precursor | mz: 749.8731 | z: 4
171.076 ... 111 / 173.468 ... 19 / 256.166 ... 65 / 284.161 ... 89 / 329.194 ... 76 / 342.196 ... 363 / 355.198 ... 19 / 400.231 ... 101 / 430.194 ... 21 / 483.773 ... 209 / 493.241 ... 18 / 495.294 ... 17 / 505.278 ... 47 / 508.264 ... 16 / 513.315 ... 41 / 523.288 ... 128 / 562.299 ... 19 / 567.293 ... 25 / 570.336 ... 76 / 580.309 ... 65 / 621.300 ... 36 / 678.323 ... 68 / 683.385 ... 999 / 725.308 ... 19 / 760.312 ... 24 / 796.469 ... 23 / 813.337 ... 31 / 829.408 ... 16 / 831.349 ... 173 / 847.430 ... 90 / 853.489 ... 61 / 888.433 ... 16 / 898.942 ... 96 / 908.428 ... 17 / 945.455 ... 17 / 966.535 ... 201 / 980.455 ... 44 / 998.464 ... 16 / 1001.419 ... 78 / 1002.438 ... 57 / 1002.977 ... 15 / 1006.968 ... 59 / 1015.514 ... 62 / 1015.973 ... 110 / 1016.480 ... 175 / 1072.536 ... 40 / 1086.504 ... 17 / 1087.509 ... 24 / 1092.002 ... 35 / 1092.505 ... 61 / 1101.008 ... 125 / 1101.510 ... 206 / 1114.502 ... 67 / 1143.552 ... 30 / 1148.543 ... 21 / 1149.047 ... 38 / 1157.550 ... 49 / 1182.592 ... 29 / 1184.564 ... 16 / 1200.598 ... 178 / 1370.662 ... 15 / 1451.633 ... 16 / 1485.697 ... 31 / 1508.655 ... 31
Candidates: unassigned

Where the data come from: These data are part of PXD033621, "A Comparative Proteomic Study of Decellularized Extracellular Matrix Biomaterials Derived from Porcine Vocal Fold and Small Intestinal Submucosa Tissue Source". The sample was obtained from Sus scrofa. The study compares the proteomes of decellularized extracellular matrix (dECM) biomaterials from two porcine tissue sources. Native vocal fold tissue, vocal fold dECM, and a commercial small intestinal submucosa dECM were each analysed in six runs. Digestion enzyme: trypsin. Tandem mass spectra were obtained on Orbitrap Fusion.